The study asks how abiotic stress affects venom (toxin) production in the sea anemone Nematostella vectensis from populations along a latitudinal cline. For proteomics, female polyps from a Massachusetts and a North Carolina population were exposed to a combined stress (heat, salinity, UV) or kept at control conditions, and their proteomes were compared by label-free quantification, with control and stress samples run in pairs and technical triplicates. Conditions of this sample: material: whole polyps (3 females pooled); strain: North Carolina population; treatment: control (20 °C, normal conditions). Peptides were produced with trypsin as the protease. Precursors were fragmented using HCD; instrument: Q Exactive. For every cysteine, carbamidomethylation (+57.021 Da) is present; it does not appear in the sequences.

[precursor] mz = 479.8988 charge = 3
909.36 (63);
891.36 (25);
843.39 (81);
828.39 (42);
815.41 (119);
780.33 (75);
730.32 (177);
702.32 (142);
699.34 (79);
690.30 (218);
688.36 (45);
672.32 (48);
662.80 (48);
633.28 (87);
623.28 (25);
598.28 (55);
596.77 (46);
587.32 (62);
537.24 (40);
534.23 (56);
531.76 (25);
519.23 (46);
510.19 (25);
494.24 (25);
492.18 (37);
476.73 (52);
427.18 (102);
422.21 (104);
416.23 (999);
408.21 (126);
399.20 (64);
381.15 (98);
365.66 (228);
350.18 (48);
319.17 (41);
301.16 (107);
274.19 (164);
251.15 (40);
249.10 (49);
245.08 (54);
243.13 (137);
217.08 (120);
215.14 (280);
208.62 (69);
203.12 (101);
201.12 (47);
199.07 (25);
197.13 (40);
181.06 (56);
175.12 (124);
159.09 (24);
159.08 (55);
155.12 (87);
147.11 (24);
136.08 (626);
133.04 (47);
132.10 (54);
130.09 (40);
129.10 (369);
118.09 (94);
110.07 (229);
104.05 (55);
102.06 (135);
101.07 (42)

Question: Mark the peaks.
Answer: 175.12 [y1+], 319.17 [y3+], 416.23 [y4+], 208.62 [y4++], 702.32 [y7+], 815.41 [y8+], 408.21 [y8++], 476.73 [y9++], 598.28 [y11++], 662.80 [y12++], 243.13 [b2+], 623.28 [b5+], 301.16 [y3-H2O+], 399.20 [y4-NH3+], 531.76 [y10-H2O++], 215.14 [a2+], 381.15 [int. DQH], 494.24 [int. DQHL], 510.19 [int. EDQH], 101.07 [imm(Q)], 102.06 [imm(E)], 110.07 [imm(H)]

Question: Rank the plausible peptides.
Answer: LEDQHLNGDPGSR
Reliability: very strong
Other contenders: none

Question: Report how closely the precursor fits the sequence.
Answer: Theory gives m/z 479.8954; the error is then +7.1 ppm.